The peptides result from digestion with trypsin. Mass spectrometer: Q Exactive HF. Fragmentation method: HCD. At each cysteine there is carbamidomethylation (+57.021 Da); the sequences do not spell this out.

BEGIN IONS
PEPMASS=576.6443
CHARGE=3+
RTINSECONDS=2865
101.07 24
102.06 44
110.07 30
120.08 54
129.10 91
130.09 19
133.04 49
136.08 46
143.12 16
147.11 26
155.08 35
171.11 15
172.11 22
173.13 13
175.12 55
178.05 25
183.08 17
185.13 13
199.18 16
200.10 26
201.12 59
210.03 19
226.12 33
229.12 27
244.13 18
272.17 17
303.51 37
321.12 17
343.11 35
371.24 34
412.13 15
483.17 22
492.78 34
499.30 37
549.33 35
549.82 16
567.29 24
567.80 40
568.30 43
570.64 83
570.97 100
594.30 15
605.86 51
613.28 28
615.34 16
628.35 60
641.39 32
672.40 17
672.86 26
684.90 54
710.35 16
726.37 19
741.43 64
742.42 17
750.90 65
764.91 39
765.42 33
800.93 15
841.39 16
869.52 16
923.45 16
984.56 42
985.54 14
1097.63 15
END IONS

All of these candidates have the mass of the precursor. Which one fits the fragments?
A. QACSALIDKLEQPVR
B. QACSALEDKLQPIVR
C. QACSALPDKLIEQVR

Candidate A.

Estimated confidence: 0.99
Identified fragments: a1 (101.07), E immonium (102.06), C(cam) immonium (133.04), a2 (172.11), y1 (175.12), b2-NH3 (183.08), internal AL (185.13), b2 (200.10), internal ID-CO (201.12), internal QP (226.12), internal ID (229.12), internal DK (244.13), b3-NH3 (343.11), y3 (371.24), y8^2+ (492.78), y4 (499.30), y9^2+ (549.33), p-H2O^3+ (570.64), p-NH3^3+ (570.97), y10^2+ (605.86), b6-H2O (613.28), y5 (628.35), y11^2+ (641.39), y12^2+ (684.90), b7-H2O (726.37), y6 (741.43), y13^2+ (764.91), b8-H2O (841.39), y7 (869.52), y8 (984.56), y9 (1097.63)